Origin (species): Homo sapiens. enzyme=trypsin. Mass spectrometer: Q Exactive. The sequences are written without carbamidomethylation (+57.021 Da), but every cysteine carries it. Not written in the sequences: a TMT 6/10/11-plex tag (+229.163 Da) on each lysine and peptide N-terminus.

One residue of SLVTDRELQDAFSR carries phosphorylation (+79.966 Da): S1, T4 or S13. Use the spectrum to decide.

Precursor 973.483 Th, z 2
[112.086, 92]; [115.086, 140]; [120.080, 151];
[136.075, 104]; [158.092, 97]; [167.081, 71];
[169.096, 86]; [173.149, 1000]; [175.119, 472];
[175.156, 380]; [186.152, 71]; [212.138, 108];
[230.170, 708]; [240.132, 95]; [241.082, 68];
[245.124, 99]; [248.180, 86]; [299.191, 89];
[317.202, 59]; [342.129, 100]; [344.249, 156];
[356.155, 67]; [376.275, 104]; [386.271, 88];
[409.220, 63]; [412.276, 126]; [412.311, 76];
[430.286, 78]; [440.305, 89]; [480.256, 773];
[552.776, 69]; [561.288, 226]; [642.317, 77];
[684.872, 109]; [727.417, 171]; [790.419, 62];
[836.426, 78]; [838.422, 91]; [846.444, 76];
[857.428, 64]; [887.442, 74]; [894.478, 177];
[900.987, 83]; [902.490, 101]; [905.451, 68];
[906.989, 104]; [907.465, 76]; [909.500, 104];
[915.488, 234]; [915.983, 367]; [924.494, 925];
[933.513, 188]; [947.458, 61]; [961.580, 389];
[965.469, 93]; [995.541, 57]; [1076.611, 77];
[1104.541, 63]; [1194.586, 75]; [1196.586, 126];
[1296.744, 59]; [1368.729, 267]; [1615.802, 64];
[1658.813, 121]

The signal assigned to b1 at 317.202 and b2 at 430.286 is compatible with T4 and not with S1. y4 at 480.256, y9++ at 561.288 and y8 at 965.469 can be matched with the modification on T4, but not with it on S13. Site = T4; peptide = SLVT(ph)DRELQDAFSR.

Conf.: 90%
Competing matches: S(ph)LVTDRELQDAFSR (5%)
Annotated peaks (first sequence): 175.119 [y1] | 409.220 [y3] | 480.256 [y4] | 836.426 [y7] | 965.469 [y8] | 561.288 [y9++] | 317.202 [b1] | 430.286 [b2] | 158.092 [y1-NH3] | 245.124 [y2-NH3] | 947.458 [y8-H2O] | 1104.541 [y9-NH3] | 552.776 [y9-NH3++] | 412.276 [b2-H2O] | 727.417 [b5-H3PO4] | 1368.729 [b10-H3PO4] | 684.872 [b10-H3PO4++] | 924.494 [precursor-H3PO4++] | 112.086 [imm(R-NH3)] | 120.080 [imm(F)] | 230.170 [tag ion]